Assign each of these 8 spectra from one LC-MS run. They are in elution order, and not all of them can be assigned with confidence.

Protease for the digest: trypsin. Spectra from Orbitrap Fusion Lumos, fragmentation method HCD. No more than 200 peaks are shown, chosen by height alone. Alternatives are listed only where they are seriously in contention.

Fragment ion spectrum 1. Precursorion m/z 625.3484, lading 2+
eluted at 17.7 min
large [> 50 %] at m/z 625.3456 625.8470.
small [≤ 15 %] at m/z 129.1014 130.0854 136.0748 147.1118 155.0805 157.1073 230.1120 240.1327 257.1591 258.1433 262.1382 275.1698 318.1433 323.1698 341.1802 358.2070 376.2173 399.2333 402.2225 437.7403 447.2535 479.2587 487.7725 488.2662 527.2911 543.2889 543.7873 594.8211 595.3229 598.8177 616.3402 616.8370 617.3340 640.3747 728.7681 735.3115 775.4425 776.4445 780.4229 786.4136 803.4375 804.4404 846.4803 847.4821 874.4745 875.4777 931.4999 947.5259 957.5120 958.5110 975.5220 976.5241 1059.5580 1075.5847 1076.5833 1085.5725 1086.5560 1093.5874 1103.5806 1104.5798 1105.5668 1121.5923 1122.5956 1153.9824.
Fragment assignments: 147.1118: y1; 275.1698: y3; 775.4425: b7; 846.4803: b8; 975.5220: b9; 488.2662: b9^2; 1103.5806: b11; 129.1014: y1-H2O; 130.0854: y1-NH3; 257.1591: y3-H2O; 258.1433: y3-NH3; 323.1698: b6-NH3^2; 957.5120: b9-H2O; 479.2587: b9-H2O^2; 1085.5725: b11-H2O; 1086.5560: b11-NH3; 543.2889: b11-H2O^2; 947.5259: a9; 1075.5847: a11; 616.3402: precursor-H2O^2; 616.8370: precursor-NH3^2; 625.3456: precursor^2; 543.7873: b11-H2O^2+i; 617.3340: precursor-NH3^2+i; 625.8470: precursor^2+i; 776.4445: b7+i; 847.4821: b8+i; 958.5110: b9-H2O+i; 976.5241: b9+i; 1076.5833: a11+i; 1104.5798: b11+i
Sequence: SFGTIRIAEAGK
ID confidence: 90%
Competing matches: nothing close

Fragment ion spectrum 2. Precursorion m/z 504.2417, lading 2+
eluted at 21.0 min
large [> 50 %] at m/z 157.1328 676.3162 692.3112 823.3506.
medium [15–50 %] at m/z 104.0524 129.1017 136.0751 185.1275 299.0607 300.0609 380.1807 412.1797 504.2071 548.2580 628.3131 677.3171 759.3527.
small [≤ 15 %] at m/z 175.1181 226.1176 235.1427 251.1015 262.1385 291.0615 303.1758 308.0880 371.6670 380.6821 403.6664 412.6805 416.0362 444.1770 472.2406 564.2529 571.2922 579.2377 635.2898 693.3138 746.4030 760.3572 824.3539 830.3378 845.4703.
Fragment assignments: 175.1181: y1; 303.1758: y2; 548.2580: y4; 635.2898: y5; 692.3112: y6; 823.3506: y7; 412.1797: y7^2; 185.1275: b2; 403.6664: y7-NH3^2; 157.1328: a2; 104.0524: imm. M; 412.6805: y7^2+i; 693.3138: y6+i; 824.3539: y7+i
Sequence: ALMGSNMQR
ID confidence: 80%
Competing matches: nothing close

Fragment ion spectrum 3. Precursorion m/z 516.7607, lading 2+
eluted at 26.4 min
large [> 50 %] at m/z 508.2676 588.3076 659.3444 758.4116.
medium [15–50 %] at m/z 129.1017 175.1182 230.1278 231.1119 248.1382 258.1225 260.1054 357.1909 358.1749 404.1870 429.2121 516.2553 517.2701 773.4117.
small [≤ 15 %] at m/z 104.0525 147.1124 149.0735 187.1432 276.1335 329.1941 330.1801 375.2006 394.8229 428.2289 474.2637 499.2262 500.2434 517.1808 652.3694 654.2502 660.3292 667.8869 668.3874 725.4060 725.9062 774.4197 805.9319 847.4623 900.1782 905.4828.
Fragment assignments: 175.1182: y1; 474.2637: y4; 660.3292: y6; 773.4117: y7; 260.1054: b2; 104.0525: imm. M; 774.4197: y7+i
Sequence: MQIADEGIR
ID confidence: 70%
Competing matches: nothing close
Further peaks fit a co-eluting peptide: QFVAAINDR [z=2] - 276.1335: b2; 375.2006: b3; 404.1870: y3; 517.2701: y4; 588.3076: y5; 659.3444: y6; 758.4116: y7; 905.4828: y8

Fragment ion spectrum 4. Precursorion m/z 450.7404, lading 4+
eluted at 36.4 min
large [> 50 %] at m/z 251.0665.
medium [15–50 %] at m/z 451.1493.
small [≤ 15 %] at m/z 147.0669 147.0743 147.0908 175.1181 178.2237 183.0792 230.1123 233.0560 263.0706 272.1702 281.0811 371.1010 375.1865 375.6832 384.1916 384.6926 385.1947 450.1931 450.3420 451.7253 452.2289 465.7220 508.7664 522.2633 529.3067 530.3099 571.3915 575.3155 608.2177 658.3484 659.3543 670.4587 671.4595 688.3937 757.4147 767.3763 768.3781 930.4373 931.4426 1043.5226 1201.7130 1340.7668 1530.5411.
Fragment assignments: none
Sequence: no peptide assigned

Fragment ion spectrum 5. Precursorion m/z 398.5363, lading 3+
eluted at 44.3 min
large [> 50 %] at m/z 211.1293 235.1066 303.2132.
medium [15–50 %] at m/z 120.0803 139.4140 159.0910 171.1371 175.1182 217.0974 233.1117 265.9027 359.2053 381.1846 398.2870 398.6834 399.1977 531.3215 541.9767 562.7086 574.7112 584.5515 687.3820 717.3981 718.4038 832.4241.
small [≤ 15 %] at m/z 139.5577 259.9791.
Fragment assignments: 175.1182: y1; 303.2132: y2; 531.3215: y4; 717.3981: y5; 359.2053: y5^2; 832.4241: y6; 120.0803: imm. F; 159.0910: imm. W; 718.4038: y5+i
Sequence: VDFDWLDKR
ID confidence: 95%
Competing matches: nothing close

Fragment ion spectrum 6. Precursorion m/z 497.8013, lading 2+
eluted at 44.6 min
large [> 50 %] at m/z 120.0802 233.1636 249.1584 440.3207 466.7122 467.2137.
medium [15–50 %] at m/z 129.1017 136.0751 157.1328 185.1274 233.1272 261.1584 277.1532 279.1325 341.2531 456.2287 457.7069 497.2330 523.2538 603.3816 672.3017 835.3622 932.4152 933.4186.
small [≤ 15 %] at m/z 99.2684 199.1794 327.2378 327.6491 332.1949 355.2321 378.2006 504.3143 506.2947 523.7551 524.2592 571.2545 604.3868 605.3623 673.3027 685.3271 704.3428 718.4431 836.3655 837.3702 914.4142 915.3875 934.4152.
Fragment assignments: 504.3143: y4; 605.3623: y5; 718.4431: y6; 277.1532: b2; 129.1017: y1-H2O; 249.1584: a2; 120.0802: imm. F; 136.0751: imm. Y
Sequence: YLLTPIFK
ID confidence: 45%
Competing matches: nothing close
Further peaks fit a co-eluting peptide: FLALLPYTDSHGR [z=3] - 261.1584: b2; 332.1949: b3; 456.2287: y4; 571.2545: y5; 672.3017: y6

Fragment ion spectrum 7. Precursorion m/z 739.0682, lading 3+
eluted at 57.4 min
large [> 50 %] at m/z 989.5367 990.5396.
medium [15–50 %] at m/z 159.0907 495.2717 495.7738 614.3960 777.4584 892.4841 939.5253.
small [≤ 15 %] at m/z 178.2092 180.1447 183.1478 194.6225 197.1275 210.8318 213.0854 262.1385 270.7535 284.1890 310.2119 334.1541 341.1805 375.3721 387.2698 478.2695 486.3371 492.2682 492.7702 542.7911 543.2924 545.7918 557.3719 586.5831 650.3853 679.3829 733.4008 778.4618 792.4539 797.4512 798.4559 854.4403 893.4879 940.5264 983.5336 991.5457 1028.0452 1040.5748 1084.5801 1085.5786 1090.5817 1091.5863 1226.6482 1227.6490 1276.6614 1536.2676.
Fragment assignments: none
Sequence: unknown

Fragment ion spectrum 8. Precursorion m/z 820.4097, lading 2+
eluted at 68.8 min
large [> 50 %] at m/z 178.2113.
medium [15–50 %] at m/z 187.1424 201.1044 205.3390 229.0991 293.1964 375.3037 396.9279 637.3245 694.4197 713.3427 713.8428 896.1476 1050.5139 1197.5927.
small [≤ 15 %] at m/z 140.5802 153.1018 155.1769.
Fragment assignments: 637.3245: y5; 1050.5139: y9; 1197.5927: y10; 713.3427: y12^2; 187.1424: a2; 713.8428: y12^2+i
Sequence: TLPMFNDALSFVER
ID confidence: 90%
Competing matches: nothing close